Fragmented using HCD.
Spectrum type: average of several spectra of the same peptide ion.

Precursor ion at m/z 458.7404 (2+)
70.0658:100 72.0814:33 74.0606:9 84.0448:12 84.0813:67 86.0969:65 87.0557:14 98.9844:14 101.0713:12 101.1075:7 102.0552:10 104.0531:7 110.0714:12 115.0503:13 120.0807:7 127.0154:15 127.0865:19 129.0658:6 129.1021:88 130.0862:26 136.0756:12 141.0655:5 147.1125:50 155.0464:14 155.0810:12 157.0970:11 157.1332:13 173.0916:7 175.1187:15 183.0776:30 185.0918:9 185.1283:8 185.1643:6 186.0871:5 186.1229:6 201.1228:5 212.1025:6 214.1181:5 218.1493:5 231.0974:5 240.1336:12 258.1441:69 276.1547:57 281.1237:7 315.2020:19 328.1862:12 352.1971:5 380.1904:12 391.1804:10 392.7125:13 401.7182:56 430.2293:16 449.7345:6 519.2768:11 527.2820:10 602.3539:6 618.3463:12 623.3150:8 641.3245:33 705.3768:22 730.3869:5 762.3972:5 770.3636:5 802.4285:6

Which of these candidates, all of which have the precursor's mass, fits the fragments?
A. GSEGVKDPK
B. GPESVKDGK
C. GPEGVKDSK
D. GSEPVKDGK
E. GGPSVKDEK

GGPSVKDEK, choice E. Matched b and y ion counts: 3 for A, 5 for B, 5 for C, 3 for D and 13 for E.

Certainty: 99%
Assigned peaks:
P immonium: 70.0658
V immonium: 72.0814
E-H2O immonium: 84.0448
K-NH3 immonium: 84.0813
a2: 87.0557
K immonium: 101.1075
E immonium: 102.0552
b2: 115.0503
int(GP-CO): 127.0865
y1-H2O: 129.1021
y1-NH3: 130.0862
y1: 147.1125
int(GP): 155.0810
int(PS-CO): 157.0970
int(PS): 185.0918
b3: 212.1025
y2-H2O: 258.1441
y2: 276.1547
b4-H2O: 281.1237
int(SVK): 315.2020
b5-H2O: 380.1904
y3: 391.1804
y7-H2O++: 392.7125
y7++: 401.7182
y8++: 430.2293
prec-H2O++: 449.7345
y4: 519.2768
int(PSVKD): 527.2820
y5: 618.3463
b7-H2O: 623.3150
b7: 641.3245
y6: 705.3768
b8: 770.3636
y7: 802.4285